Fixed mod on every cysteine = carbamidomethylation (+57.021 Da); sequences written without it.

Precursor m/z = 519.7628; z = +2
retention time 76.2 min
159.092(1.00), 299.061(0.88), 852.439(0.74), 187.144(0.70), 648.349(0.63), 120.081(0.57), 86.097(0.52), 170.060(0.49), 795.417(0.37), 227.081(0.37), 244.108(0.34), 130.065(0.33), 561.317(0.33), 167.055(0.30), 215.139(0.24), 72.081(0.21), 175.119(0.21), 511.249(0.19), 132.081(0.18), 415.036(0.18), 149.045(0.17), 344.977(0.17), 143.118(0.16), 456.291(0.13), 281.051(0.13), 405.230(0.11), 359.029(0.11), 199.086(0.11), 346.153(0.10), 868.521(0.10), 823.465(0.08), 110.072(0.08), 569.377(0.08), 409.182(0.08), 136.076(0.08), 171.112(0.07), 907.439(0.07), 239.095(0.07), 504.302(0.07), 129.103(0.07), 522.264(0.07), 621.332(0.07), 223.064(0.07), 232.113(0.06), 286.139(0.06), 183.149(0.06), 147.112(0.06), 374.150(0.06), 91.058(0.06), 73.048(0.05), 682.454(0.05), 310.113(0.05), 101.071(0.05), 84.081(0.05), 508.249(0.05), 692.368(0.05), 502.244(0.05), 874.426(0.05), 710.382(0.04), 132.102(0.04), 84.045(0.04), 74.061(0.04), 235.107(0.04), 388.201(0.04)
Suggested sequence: WGFSGVMVR - near certain
Error: -0.6 ppm
Intensity explained: 39%
Bonds covered: 6 of 8
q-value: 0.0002
Source protein: NADH-quinone oxidoreductase subunit D (nuoD, A0ABX6EFX7)
Location: 225-233
Precursor neutral mass: 1037.511 Da
Order not fixed by the main ion series: G5-V6, M7-V8
Peak annotations: imm V at 72.081, imm F at 120.081, imm W at 159.092, y(1) at 175.119, b(2) at 244.108, y(3)-NH3 at 388.201, y(3) at 405.230, precursor-NH3++ at 511.249, y(5) at 561.317, y(6) at 648.349, y(7) at 795.417, y(8) at 852.439

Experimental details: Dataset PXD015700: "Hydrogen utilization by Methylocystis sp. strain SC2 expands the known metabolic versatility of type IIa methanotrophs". The sample comes from Methylocystis hydrogenophila. Experimental condition: strain: SC2; material: cells. Peptides were generated by digestion with trypsin. MS instrument: Q Exactive.